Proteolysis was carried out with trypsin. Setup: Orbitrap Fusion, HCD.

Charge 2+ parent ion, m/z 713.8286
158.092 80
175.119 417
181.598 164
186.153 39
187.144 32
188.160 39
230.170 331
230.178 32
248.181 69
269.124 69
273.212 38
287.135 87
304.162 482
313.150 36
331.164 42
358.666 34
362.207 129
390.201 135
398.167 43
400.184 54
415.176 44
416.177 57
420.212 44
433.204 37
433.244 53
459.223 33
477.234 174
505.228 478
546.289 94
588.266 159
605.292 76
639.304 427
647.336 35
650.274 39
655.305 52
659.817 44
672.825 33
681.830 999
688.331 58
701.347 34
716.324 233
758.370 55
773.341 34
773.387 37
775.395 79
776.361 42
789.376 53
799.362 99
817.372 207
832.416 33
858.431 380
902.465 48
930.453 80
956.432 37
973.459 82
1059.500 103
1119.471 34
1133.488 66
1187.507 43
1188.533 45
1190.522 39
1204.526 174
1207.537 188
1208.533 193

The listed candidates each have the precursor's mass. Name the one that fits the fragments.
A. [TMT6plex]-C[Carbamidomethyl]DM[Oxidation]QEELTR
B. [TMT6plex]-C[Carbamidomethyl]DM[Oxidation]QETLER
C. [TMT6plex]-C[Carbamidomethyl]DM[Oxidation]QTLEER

Option C. The b and y ion matches total 5 for A, 6 for B and 8 for C.

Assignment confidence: 0.99
Peak labels: 158.092 -> y_1-NH3, 175.119 -> y_1, 230.170 -> intact tag, 287.135 -> y_2-NH3, 304.162 -> y_2, 362.207 -> a_1, 390.201 -> b_1, 416.177 -> y_3-NH3, 433.204 -> y_3, 477.234 -> a_2, 505.228 -> b_2, 546.289 -> y_4, 588.266 -> b_3-CH4SO, 647.336 -> y_5, 681.830 -> parent-CH4SO²⁺, 716.324 -> b_4-CH4SO, 758.370 -> y_6-NH3, 775.395 -> y_6, 817.372 -> b_5-CH4SO, 858.431 -> y_7-CH4SO, 930.453 -> b_6-CH4SO, 973.459 -> y_8-CH4SO, 1059.500 -> b_7-CH4SO, 1188.533 -> b_8-CH4SO